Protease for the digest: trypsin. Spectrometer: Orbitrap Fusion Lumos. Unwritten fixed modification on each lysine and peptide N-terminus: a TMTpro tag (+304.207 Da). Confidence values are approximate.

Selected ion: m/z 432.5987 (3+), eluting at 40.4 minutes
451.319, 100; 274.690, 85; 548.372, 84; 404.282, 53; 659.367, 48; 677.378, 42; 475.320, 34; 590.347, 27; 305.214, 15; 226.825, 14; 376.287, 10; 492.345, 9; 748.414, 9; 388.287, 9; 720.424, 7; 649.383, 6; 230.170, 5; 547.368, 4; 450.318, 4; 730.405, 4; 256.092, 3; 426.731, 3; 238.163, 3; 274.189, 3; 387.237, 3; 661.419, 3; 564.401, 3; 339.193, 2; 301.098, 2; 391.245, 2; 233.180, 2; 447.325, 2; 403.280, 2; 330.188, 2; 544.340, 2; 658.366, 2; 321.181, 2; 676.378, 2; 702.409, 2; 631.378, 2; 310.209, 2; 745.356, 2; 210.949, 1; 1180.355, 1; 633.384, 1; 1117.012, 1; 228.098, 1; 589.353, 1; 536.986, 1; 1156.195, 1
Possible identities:
#1 VAN[Deamidated]SAPK 0.99
Modifications: deamidation on N3 | Calculated monoisotopic mass: 1294.7742 Da | Precursor error: +0.1 ppm | Explained intensity: 84% | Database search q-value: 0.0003 | Residues the ladder does not order: none
Identified fragments:
y1: 451.319
y2: 548.372
y2(2+): 274.690
y3(2+): 310.209
b1: 404.282
b2: 475.320
b3: 590.347
b4: 677.378
b5: 748.414
b4-H2O: 659.367
b5-H2O: 730.405
a1: 376.287
a2: 447.325
a4: 649.383
a5: 720.424
intact tag: 305.214